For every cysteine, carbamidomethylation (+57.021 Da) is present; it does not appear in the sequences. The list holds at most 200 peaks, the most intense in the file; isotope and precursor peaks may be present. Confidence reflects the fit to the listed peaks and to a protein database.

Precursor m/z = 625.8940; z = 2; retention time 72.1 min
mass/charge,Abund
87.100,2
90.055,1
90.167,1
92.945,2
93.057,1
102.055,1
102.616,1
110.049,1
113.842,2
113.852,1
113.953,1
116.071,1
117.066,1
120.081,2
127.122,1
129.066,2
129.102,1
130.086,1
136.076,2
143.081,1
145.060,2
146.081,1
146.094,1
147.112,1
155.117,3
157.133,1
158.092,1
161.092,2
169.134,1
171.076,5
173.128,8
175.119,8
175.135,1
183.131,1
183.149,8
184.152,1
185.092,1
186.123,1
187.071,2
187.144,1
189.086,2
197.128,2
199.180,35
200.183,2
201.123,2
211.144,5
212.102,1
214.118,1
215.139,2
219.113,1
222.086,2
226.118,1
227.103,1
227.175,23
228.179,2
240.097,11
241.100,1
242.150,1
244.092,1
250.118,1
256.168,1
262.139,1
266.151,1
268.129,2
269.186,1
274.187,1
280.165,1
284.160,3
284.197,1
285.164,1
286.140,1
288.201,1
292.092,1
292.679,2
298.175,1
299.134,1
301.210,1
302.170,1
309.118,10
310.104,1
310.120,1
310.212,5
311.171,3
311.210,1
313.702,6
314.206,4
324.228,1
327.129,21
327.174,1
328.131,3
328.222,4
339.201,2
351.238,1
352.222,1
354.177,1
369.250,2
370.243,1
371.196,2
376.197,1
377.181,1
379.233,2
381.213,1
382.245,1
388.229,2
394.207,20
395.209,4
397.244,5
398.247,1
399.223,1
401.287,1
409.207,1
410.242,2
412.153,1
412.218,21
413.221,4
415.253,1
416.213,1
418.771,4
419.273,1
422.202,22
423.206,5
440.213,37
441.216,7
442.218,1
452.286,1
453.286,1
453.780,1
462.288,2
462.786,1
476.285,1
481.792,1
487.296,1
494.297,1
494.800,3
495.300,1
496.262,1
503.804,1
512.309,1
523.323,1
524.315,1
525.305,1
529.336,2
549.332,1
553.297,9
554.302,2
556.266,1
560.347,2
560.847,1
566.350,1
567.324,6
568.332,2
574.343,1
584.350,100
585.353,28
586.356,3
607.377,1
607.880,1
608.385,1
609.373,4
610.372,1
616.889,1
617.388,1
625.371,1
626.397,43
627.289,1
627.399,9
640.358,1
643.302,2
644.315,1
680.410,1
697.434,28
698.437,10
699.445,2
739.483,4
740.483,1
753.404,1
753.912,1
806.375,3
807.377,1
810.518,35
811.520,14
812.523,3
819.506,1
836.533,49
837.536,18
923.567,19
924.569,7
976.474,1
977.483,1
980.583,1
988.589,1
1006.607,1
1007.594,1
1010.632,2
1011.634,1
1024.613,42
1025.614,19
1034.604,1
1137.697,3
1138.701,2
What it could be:
1. ILTSPIPQLIR (confident, 99%)
Modified residues: none
Error: -1.9 ppm
Cleavages seen: 9 of 10
Order not fixed by the main ion series: P7-Q8
Peaks accounted for: 175.12 is y1, 288.20 is y2, 401.29 is y3, 313.70 is y5++, 739.48 is y6, 370.24 is y6++, 836.53 is y7, 418.77 is y7++, 923.57 is y8, 462.29 is y8++, 1024.61 is y9, 1137.70 is y10, 227.18 is b2, 328.22 is b3, 415.25 is b4, 512.31 is b5, 158.09 is y1-NH3, 609.37 is y5-NH3, 819.51 is y7-NH3, 453.29 is y8-H2O++, 1006.61 is y9-H2O, 1007.59 is y9-NH3, 503.80 is y9-H2O++, 560.35 is y10-H2O++, 310.21 is b3-H2O, 397.24 is b4-H2O, 494.30 is b5-H2O, 607.38 is b6-H2O, 199.18 is a2, 616.89 is prec-H2O++, 268.13 is int TSP-H2O, 280.17 is int SPI-H2O, 284.16 is int LTS-H2O, 286.14 is int TSP, 298.18 is int SPI, 302.17 is int LTS, 339.20 is int IPQ, 399.22 is int LTSP, 452.29 is int IPQL, 200.18 is a2 M+1, 228.18 is b2 M+1, 285.16 is int LTS-H2O M+1, 314.21 is y5++ M+1, 398.25 is b4-H2O M+1, 419.27 is y7++ M+1, 462.79 is y8++ M+1, 495.30 is b5-H2O M+1, 560.85 is y10-H2O++ M+1, 610.37 is y5-NH3 M+1, 617.39 is prec-H2O++ M+1, 740.48 is y6 M+1, 837.54 is y7 M+1, 924.57 is y8 M+1, 1025.61 is y9 M+1, 1138.70 is y10 M+1

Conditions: Sample source (organism): Segatella baroniae B14. Conditions of this sample: strain: B14; material: cells; medium: M2-B. enzyme=trypsin. Recorded with HCD fragmentation (instrument: Q Exactive HF).